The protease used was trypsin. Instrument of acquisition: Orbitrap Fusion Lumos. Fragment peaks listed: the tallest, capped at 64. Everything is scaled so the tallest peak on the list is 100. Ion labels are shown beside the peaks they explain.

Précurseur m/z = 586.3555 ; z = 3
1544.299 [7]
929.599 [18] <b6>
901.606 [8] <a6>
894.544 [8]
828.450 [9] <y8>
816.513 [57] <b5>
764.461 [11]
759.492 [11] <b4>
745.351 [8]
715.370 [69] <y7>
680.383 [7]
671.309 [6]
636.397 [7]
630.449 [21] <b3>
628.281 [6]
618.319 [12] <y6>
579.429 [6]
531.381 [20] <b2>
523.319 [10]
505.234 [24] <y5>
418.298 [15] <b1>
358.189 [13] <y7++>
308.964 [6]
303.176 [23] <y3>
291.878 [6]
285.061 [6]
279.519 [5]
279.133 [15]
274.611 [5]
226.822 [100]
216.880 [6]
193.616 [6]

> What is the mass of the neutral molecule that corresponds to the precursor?
1756.045 Da = 3 × (m/z − 1.00728).

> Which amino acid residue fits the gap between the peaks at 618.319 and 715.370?
The gap is 97.051, which matches proline (P), residue mass 97.053.

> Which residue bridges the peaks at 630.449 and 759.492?
That is a gap of 129.043, so it matches glutamate (E) (residue mass 129.043).

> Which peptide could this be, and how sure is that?
#1 [+304.2071]-LIVEGLLPISDGAR: 99%

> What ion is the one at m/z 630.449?
The ion b3 accounts for m/z 630.449: the first 3 residues (LIV), charge 1+.